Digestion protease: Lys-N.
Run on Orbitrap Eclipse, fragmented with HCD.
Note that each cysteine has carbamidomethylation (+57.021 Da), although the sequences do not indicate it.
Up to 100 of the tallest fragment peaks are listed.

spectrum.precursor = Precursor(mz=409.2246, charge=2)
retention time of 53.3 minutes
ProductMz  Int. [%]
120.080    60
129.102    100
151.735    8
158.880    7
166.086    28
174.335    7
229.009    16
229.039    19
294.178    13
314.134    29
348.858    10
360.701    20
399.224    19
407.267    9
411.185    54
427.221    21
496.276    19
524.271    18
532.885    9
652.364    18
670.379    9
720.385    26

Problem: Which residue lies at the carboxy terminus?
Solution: Residue: phenylalanine (F).

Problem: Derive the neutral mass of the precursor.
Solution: Computed: 816.435 Da. Method: (m/z − 1.00728) × 2.

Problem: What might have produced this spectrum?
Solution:
#1 PPTDLKF | secure

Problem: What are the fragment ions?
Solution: 120.080 -> imm(F); 166.086 -> y1; 294.178 -> y2; 314.134 -> internal-PTD; 360.701 -> y6(2+); 407.267 -> y3; 411.185 -> b4; 427.221 -> internal-PTDL; 496.276 -> a5; 524.271 -> b5; 652.364 -> b6; 720.385 -> y6